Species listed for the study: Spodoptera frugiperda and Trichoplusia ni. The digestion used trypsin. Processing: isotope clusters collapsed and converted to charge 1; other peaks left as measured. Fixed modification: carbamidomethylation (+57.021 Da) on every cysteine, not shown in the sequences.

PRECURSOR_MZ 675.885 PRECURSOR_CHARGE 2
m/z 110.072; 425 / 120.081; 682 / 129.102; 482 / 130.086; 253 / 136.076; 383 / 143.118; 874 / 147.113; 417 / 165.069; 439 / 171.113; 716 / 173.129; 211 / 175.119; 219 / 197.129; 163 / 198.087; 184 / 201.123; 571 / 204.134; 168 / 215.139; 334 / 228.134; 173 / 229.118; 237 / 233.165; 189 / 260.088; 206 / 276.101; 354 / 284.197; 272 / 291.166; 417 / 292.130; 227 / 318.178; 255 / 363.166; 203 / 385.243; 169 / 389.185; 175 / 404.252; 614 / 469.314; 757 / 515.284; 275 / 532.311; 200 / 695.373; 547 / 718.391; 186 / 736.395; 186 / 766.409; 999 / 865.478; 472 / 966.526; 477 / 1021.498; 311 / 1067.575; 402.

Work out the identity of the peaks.
y7 766.409, a2 143.118, b2 171.113, y4 404.252, internal TV 201.123, y6 695.373, y1-18 129.102, y9 966.526, y8 865.478, y1 147.113, y3 291.166, y10 1067.575, imm. Y 136.076, internal LT 215.139, y5-17 515.284, b3 284.197, y1-17 130.086, internal YQ 292.130, internal TV-28 173.129, internal AYQ 363.166, y5 532.311, b4 385.243, internal LT-18 197.129

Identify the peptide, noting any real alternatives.
#1 GLLTTVAYQLGSK, 0.99

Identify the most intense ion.
The peak at m/z 766.409 belongs to y7, i.e. the last 7 residues (AYQLGSK), charge 1+.